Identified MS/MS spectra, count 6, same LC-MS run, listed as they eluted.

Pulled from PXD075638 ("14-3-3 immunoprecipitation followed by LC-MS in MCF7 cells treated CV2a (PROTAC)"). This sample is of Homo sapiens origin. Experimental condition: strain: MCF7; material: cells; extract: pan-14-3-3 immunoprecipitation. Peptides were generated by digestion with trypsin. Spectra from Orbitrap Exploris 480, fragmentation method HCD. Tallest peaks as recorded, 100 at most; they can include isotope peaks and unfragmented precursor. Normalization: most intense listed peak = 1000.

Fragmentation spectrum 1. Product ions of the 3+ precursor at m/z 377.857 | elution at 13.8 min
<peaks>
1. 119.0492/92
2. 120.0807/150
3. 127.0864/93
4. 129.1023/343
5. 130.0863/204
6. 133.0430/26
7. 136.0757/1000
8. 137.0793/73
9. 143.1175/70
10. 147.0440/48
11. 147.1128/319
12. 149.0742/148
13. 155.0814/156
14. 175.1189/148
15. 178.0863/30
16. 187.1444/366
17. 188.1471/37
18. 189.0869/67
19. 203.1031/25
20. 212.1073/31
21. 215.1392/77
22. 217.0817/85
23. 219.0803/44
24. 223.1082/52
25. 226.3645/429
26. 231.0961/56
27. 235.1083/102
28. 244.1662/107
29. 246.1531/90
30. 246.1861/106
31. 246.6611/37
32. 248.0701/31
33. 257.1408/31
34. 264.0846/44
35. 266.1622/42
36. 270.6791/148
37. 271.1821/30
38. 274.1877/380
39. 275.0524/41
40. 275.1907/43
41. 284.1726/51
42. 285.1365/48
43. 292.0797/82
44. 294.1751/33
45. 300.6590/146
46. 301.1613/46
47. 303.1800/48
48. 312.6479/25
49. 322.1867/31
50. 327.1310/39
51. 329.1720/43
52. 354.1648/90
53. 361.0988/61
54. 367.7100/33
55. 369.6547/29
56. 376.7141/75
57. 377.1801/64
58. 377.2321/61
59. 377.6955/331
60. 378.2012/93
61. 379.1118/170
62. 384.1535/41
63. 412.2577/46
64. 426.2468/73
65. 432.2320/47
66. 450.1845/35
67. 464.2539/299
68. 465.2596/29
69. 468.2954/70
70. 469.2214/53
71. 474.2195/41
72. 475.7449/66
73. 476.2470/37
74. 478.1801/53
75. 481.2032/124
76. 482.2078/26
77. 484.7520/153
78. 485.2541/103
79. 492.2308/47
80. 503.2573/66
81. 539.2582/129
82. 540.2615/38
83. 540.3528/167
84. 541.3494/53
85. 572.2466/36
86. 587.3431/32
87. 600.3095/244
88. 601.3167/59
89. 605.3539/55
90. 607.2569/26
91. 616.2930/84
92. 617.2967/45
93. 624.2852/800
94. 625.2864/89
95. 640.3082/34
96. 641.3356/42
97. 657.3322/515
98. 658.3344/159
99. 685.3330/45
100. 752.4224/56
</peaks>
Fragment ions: 147.1128 (y1 +K), 284.1726 (y2 +H), 468.2954 (y4 +AL), 605.3539 (y5 +H), 303.1800 (y5 2+), 752.4224 (y6 +F), 484.7520 (y8 2+ +SE), 129.1023 (y1-H2O), 130.0863 (y1-NH3), 266.1622 (y2-H2O), 432.2320 (y7-H2O 2+), 475.7449 (y8-H2O 2+), 223.1082 (a2), 322.1867 (int(HAL)), 120.0807 (Imm-F), 136.0757 (Imm-Y), 137.0793 (Imm-Y iso1), 476.2470 (y8-H2O 2+ iso1), 485.2541 (y8 2+ iso1)
Proposed sequence: YSEFHALHK
ID confidence: confident, 99%
Runners-up: n/a
Matched intensity: 26%; Observed mass: 1130.549 Da; Residues whose order the peaks leave open: S2-E3, A6-L7

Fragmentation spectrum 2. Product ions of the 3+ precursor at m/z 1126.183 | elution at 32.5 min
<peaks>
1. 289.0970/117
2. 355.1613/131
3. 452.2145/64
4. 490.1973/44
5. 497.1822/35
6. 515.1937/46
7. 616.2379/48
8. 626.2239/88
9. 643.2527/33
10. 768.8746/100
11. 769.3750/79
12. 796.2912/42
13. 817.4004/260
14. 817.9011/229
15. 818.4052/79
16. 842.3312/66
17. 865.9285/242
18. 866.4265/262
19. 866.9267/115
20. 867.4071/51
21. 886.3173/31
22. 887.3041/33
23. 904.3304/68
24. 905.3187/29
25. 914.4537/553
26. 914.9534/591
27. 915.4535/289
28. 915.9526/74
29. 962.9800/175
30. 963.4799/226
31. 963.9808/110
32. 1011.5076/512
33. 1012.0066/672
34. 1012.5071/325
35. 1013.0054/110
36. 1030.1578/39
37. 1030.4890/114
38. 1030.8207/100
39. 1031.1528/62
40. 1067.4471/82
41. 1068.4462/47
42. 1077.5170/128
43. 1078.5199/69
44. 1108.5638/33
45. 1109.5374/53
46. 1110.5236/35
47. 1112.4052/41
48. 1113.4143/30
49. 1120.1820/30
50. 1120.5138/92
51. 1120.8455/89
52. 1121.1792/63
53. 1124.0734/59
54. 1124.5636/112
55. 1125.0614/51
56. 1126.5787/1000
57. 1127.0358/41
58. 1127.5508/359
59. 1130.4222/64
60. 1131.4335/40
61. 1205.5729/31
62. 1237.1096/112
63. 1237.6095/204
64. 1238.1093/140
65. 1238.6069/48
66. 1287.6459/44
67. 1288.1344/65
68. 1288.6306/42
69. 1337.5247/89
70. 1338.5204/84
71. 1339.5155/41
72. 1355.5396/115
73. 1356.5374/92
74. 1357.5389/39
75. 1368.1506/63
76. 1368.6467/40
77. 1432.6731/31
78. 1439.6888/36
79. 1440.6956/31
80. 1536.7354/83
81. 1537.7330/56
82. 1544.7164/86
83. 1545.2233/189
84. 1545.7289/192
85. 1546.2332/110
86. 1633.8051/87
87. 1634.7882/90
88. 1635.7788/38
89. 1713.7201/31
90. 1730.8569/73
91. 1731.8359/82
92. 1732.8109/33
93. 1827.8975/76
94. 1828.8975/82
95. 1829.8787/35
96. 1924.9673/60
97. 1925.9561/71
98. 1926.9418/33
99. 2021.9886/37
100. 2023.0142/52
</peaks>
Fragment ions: 1077.5170 (y11), 1205.5729 (y12 +Q), 1439.6888 (y14 +PH), 1536.7354 (y15 +P), 768.8746 (y15 2+), 1633.8051 (y16 +P), 817.4004 (y16 2+), 1730.8569 (y17 +P), 865.9285 (y17 2+), 1827.8975 (y18 +P), 914.4537 (y18 2+), 1924.9673 (y19 +P), 962.9800 (y19 2+), 2021.9886 (y20 +P), 1011.5076 (y20 2+), 1124.0734 (y22 2+ +PQ), 1237.1096 (y24 2+ +PE), 1287.6459 (y25 2+ +T), 1544.7164 (y29 2+), 1030.1578 (y29 3+), 289.0970 (b2 +QC(cam)), 643.2527 (b5 +PQE), 904.3304 (b7 +C(cam)T), 1130.4222 (b9 +PE), 1355.5396 (b11 +PQ), 497.1822 (b4-NH3), 626.2239 (b5-NH3), 886.3173 (b7-H2O), 887.3041 (b7-NH3), 1112.4052 (b9-H2O), 1337.5247 (b11-H2O), 1120.1820 (precursor-H2O 3+), 1120.5138 (precursor-NH3 3+), 355.1613 (int(PQE)), 452.2145 (int(PEPQ)), 515.1937 (int(C(cam)PQE)), 616.2379 (int(PQEC(cam)T)), 769.3750 (y15 2+ iso1), 817.9011 (y16 2+ iso1), 818.4052 (y16 2+ iso2), 866.4265 (y17 2+ iso1), 866.9267 (y17 2+ iso2), 914.9534 (y18 2+ iso1), 915.4535 (y18 2+ iso2), 915.9526 (y18 2+ iso3), 963.4799 (y19 2+ iso1), 963.9808 (y19 2+ iso2), 1012.0066 (y20 2+ iso1), 1012.5071 (y20 2+ iso2), 1013.0054 (y20 2+ iso3), 1030.4890 (y29 3+ iso1), 1030.8207 (y29 3+ iso2), 1031.1528 (y29 3+ iso3), 1078.5199 (y11 iso1), 1113.4143 (b9-H2O iso1), 1120.8455 (precursor-NH3 3+ iso1), 1121.1792 (precursor-NH3 3+ iso2), 1131.4335 (b9 iso1), 1237.6095 (y24 2+ iso1), 1238.1093 (y24 2+ iso2), 1238.6069 (y24 2+ iso3), 1338.5204 (b11-H2O iso1), 1339.5155 (b11-H2O iso2), 1356.5374 (b11 iso1), 1357.5389 (b11 iso2), 1440.6956 (y14 iso1), 1537.7330 (y15 iso1), 1545.2233 (y29 2+ iso1), 1545.7289 (y29 2+ iso2), 1546.2332 (y29 2+ iso3), 1828.8975 (y18 iso1), 1925.9561 (y19 iso1)
Proposed sequence: QC(cam)PQEC(cam)TPEPQPPPPPPPHQPLGSGESSSTR
ID confidence: confident, 99%
Runners-up: n/a
Matched intensity: 77%; Observed mass: 3375.527 Da; Residues whose order the peaks leave open: Q1-C2, P3-E5, P8-E9, P10-Q11, P18-H19, P21-R31

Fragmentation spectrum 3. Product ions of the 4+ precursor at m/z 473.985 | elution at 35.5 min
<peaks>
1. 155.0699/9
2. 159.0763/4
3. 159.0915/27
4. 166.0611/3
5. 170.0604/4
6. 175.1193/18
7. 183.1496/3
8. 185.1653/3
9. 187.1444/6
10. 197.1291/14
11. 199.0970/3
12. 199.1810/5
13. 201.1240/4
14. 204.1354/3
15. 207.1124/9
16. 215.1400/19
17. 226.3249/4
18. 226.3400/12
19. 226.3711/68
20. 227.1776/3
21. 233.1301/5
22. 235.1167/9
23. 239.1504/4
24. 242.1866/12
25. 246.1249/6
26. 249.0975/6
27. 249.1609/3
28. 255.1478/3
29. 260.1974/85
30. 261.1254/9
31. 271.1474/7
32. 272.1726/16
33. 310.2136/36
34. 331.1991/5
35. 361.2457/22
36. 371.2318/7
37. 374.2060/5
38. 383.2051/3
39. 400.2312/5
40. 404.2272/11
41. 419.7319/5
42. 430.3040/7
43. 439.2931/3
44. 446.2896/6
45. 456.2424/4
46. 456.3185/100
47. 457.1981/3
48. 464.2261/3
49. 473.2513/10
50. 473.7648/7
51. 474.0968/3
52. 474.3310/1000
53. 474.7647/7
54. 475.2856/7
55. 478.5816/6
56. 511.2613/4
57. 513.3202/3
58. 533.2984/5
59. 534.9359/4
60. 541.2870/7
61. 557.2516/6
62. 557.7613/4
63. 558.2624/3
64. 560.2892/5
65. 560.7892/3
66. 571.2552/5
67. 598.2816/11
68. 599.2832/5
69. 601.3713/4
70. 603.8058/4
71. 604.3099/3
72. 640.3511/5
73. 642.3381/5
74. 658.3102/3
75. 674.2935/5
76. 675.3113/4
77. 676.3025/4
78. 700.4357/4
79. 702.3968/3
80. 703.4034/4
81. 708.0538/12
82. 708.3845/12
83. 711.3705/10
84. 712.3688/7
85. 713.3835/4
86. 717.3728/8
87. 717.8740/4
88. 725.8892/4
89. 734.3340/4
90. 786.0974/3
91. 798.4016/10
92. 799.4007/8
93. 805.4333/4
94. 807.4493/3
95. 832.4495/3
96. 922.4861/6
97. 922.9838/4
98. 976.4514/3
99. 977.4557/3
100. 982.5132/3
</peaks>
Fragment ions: 175.1193 (y1 +R), 404.2272 (y4 +SAA), 541.2870 (y5 +H), 271.1474 (y5 2+), 419.7319 (y8 2+ +PSI), 982.5132 (y10 +GS), 560.2892 (y11 2+ +H), 717.3728 (y15 2+), 478.5816 (y15 3+), 246.1249 (a2), 159.0915 (Imm-W), 560.7892 (y11 2+ iso1), 717.8740 (y15 2+ iso1)
Proposed sequence: WSWGGSLHGSPSIHSAAR
ID confidence: probable, 90%
Runners-up: n/a
Matched intensity: 6%; Observed mass: 1891.911 Da; Residues whose order the peaks leave open: W1-W3, G4-L7, G9-S10, P11-I13, S15-A17

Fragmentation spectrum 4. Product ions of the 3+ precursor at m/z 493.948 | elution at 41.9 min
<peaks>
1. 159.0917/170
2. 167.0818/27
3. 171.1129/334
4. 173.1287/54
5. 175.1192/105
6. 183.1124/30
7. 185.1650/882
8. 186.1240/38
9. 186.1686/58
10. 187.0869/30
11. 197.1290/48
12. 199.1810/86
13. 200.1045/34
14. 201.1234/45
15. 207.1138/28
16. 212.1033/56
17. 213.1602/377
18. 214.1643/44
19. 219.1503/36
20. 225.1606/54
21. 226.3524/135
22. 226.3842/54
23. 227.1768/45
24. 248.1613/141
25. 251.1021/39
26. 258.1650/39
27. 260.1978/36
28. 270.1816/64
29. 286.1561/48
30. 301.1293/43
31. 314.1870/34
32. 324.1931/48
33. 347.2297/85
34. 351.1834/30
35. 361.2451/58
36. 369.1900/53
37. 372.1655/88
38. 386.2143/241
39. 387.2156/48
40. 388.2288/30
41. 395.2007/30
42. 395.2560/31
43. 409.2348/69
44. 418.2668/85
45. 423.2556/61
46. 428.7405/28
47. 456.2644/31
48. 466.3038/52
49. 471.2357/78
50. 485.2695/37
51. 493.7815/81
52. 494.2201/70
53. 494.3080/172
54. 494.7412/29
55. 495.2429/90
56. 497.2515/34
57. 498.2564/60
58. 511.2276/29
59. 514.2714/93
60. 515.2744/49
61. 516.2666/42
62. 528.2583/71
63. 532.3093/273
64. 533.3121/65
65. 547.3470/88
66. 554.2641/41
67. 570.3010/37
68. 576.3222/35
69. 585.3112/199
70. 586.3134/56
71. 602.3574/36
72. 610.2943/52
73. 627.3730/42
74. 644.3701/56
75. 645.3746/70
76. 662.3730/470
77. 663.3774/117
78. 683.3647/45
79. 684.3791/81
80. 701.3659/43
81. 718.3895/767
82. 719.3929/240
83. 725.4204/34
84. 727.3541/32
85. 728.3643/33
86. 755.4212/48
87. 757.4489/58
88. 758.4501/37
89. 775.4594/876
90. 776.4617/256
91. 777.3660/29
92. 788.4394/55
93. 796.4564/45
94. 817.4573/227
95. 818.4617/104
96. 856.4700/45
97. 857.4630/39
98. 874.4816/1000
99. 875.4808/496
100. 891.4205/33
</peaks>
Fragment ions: 175.1192 (y1 +R), 386.2143 (y3 +PN), 514.2714 (y4 +Q), 585.3112 (y5 +A), 684.3791 (y6 +V), 755.4212 (y7 +A), 227.1768 (b2 +LL), 725.4204 (b7), 796.4564 (b8 +A), 369.1900 (y3-NH3), 497.2515 (y4-NH3), 199.1810 (a2), 387.2156 (y3 iso1), 515.2744 (y4 iso1), 586.3134 (y5 iso1)
Proposed sequence: LLLEQGAAVAQPNR
ID confidence: probable, 90%
Runners-up: n/a
Matched intensity: 11%; Observed mass: 1478.822 Da; Residues whose order the peaks leave open: L3-A7, P12-N13

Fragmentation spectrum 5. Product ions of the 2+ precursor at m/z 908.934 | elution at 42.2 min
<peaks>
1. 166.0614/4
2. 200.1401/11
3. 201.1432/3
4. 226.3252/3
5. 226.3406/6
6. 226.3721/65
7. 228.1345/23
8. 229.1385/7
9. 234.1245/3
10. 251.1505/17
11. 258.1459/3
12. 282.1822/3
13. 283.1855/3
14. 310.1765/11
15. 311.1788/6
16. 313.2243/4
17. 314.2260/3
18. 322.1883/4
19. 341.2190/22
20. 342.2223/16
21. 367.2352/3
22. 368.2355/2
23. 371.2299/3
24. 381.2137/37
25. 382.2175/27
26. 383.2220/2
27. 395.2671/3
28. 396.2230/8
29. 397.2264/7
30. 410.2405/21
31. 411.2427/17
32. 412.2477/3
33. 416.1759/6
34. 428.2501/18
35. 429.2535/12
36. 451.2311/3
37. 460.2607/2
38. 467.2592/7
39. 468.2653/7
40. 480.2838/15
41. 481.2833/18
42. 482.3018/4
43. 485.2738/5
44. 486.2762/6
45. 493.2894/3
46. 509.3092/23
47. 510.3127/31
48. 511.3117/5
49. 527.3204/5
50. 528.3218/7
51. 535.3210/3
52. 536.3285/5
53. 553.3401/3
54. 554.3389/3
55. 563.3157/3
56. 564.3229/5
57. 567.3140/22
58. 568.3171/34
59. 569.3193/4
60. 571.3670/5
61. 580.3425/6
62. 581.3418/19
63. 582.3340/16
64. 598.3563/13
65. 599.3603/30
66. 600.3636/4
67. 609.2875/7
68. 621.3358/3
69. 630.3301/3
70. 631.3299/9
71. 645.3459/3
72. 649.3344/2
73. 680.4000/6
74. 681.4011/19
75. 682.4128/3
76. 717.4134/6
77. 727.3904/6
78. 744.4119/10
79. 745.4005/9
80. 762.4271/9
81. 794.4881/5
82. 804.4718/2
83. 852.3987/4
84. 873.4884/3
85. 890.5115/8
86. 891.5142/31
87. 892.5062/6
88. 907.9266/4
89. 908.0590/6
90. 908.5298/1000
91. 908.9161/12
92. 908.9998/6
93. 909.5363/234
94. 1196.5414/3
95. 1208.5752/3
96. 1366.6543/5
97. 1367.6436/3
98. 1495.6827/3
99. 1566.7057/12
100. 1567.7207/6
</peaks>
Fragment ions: 609.2875 (y5), 1196.5414 (y10), 1366.6543 (y12 +GI), 1495.6827 (y13 +E), 1566.7057 (y14 +A), 852.3987 (y15 2+ +H), 251.1505 (b2 +LH), 322.1883 (b3 +A), 451.2311 (b4 +E), 621.3358 (b6 +GI), 1208.5752 (b11), 1567.7207 (y14 iso1)
Proposed sequence: LHAEGIDLTEEPYSDK
ID confidence: probable, 90%
Runners-up: n/a
Matched intensity: 3%; Observed mass: 1815.853 Da; Residues whose order the peaks leave open: G5-I6, D7-E11, P12-K16

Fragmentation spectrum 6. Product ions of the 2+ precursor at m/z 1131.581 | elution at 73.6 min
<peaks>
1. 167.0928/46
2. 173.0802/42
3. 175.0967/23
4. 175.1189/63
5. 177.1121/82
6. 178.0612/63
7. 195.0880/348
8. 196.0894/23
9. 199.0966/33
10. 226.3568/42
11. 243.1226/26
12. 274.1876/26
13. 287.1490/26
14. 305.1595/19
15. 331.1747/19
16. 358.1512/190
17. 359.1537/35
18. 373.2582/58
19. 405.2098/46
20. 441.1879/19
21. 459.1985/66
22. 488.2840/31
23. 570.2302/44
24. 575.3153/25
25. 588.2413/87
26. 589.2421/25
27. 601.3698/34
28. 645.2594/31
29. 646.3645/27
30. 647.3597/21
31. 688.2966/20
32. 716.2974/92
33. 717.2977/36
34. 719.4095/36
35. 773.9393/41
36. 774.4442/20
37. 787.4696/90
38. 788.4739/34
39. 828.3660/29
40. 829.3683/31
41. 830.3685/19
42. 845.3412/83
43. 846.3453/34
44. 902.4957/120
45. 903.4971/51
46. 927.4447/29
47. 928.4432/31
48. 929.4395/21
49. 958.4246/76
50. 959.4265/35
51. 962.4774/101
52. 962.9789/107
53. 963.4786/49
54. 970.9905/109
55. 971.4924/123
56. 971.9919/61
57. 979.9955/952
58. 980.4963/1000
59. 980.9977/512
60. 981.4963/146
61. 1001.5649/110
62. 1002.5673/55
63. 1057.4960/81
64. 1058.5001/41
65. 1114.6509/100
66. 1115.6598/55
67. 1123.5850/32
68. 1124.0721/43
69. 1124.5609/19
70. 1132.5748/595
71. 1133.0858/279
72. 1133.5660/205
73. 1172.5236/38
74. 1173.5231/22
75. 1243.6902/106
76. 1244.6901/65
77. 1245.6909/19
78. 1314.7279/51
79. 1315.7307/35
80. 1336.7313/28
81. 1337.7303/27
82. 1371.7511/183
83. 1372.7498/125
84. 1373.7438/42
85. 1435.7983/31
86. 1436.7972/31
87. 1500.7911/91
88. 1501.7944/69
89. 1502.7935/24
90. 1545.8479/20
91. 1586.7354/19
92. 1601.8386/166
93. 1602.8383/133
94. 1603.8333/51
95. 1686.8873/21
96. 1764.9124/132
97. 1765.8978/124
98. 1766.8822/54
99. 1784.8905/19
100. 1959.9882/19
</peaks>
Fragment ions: 405.2098 (y4), 575.3153 (y6 +GI), 646.3645 (y7 +A), 828.3660 (b7), 927.4447 (b8 +V), 829.3683 (b7 iso1), 830.3685 (b7 iso2), 928.4432 (b8 iso1), 929.4395 (b8 iso2)
Proposed sequence: TTSC(cam)QHLVQYLATIAGISGNK
ID confidence: probable, 90%
Runners-up: n/a
Matched intensity: 3%; Observed mass: 2261.147 Da; Residues whose order the peaks leave open: T1-L7, Q9-I14, G16-I17, S18-K21